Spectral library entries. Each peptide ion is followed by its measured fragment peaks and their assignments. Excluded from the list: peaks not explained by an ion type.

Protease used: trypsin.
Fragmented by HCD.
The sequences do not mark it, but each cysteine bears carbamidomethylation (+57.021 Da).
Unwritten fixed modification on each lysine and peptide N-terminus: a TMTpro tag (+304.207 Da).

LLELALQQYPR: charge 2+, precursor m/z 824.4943
101.0705 100 immonium Q
112.0863 74 immonium R-NH3
136.0747 111 immonium Y
158.0925 58 y1-NH3
175.1178 189 y1
255.1453 495 y2-NH3
272.1718 367 y2
305.2146 404 intact tag
314.1699 35 ELA internal
356.2163 49 LEL internal
370.2096 61 LQQ internal
390.3037 430 a1
418.2088 147 y3-NH3
418.2987 894 b1
420.1867 44 QQY internal
427.2553 68 LELA internal
435.2355 209 y3
441.2446 35 ALQQ internal
503.3880 52 a2
531.3832 376 b2
563.2936 156 y4
632.4305 75 a3
660.4255 616 b3
674.3245 48 y5-NH3
691.3522 184 y5
773.5093 398 b4
804.4362 193 y6
815.4850 49 p-H2O 2+
815.9786 55 p-NH3 2+
816.5528 37 a5
844.5464 775 b5
875.4738 382 y7
957.6301 316 b6
988.5579 702 y8
1085.6912 206 b7
1099.5951 39 y9-H2O
1117.6011 526 y9
1213.7511 116 b8
1230.6851 999 y10
1376.8202 55 b9
Match confidence: 0.99

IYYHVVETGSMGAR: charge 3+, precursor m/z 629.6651
104.0534 11 immonium M
110.0718 999 immonium H
112.0874 13 immonium R-NH3
136.0759 173 immonium Y
158.0926 25 y1-NH3
175.1192 76 y1
209.1400 37 HV-CO internal
237.1349 24 HV internal
273.1350 11 YH-CO internal
286.1514 26 y3-NH3
301.1299 13 YH internal
303.1778 13 y3
305.2147 36 intact tag
390.3039 46 a1
417.1916 17 y4-NH3
418.2990 147 b1
434.2181 11 y4
441.2462 140 b4 2+
464.1937 12 YYH internal
490.7809 24 b5 2+
521.2514 12 y5
553.3672 20 a2
578.2723 48 y6
581.3625 301 b2
679.3198 114 y7
716.4310 95 a3
744.4258 497 b3
790.3521 25 y8-H2O
808.3627 133 y8
881.4847 22 b4
889.4210 17 y9-H2O
907.4310 263 y9
1006.5000 107 y10
1143.5580 23 y11
Match confidence: 0.99